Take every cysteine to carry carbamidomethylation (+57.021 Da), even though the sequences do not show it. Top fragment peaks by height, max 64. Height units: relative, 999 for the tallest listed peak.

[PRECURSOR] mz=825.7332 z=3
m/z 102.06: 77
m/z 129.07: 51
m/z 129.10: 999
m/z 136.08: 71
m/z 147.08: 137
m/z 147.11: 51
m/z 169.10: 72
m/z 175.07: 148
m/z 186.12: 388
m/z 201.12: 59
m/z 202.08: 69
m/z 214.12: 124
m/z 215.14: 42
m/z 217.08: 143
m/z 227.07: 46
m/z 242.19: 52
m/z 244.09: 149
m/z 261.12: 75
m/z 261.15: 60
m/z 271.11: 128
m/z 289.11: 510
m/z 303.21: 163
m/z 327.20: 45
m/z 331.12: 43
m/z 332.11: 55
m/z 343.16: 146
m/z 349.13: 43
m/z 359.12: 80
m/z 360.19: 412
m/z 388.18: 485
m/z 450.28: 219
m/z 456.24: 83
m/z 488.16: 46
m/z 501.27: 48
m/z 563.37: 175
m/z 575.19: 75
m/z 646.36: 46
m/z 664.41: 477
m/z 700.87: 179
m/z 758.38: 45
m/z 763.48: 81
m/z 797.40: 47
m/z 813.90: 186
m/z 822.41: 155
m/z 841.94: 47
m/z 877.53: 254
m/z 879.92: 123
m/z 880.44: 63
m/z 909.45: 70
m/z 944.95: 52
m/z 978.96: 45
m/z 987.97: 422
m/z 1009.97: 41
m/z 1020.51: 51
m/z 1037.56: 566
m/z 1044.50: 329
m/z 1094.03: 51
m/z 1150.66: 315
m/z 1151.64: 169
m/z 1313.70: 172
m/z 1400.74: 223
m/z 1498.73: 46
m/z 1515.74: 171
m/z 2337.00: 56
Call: SSNVLSEDQDSYLCNVTLFRK, confident, 99%
Molecular formula: C105H167N29O38S
Theoretical neutral mass: 2474.1748 Da
Protein: V-type proton ATPase subunit C 1 (ATP6V1C1, P21283)
Position in protein: 212-232
Species: Homo sapiens
Residues whose order the peaks leave open: S6-E7, Y12-L13
Fragment assignments:
m/z 102.06: 77 (imm E)
m/z 129.07: 51 (none)
m/z 129.10: 999 (y1-H2O+)
m/z 136.08: 71 (imm Y)
m/z 147.08: 137 (a2+)
m/z 147.11: 51 (y1+)
m/z 169.10: 72 (none)
m/z 175.07: 148 (b2+)
m/z 186.12: 388 (NV-CO internal)
m/z 201.12: 59 (LS internal)
m/z 202.08: 69 (SN internal)
m/z 214.12: 124 (NV internal)
m/z 215.14: 42 (TL internal)
m/z 217.08: 143 (SE internal)
m/z 227.07: 46 (none)
m/z 242.19: 52 (none)
m/z 244.09: 149 (DQ internal)
m/z 261.12: 75 (a3+)
m/z 261.15: 60 (none)
m/z 271.11: 128 (b3-H2O+)
m/z 289.11: 510 (b3+)
m/z 303.21: 163 (y2+)
m/z 327.20: 45 (NVL internal)
m/z 331.12: 43 (QDS internal)
m/z 332.11: 55 (SED internal)
m/z 343.16: 146 (none)
m/z 349.13: 43 (none)
m/z 359.12: 80 (DQD internal)
m/z 360.19: 412 (a4+)
m/z 388.18: 485 (b4+)
m/z 450.28: 219 (y3+)
m/z 456.24: 83 (none)
m/z 488.16: 46 (EDQD internal)
m/z 501.27: 48 (b5+)
m/z 563.37: 175 (y4+)
m/z 575.19: 75 (none)
m/z 646.36: 46 (none)
m/z 664.41: 477 (y5+)
m/z 700.87: 179 (y11++)
m/z 758.38: 45 (y12++)
m/z 763.48: 81 (y6+)
m/z 797.40: 47 (none)
m/z 813.90: 186 (y13-NH3++)
m/z 822.41: 155 (y13++)
m/z 841.94: 47 (none)
m/z 877.53: 254 (y7+)
m/z 879.92: 123 (y14++)
m/z 880.44: 63 (none)
m/z 909.45: 70 (none)
m/z 944.95: 52 (none)
m/z 978.96: 45 (y16-H2O++)
m/z 987.97: 422 (y16++)
m/z 1009.97: 41 (none)
m/z 1020.51: 51 (none)
m/z 1037.56: 566 (y8+)
m/z 1044.50: 329 (y17++)
m/z 1094.03: 51 (y18++)
m/z 1150.66: 315 (none)
m/z 1151.64: 169 (none)
m/z 1313.70: 172 (y10+)
m/z 1400.74: 223 (y11+)
m/z 1498.73: 46 (y12-NH3+)
m/z 1515.74: 171 (y12+)
m/z 2337.00: 56 (none)

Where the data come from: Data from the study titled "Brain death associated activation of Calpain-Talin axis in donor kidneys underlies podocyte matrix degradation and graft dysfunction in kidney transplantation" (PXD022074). Species: Homo sapiens. Sample conditions: run type: fraction series; material: kidney cortex biopsy, pooled; fraction: gel slice 15. The enzyme used for digestion was trypsin. Acquisition was done on Q Exactive HF.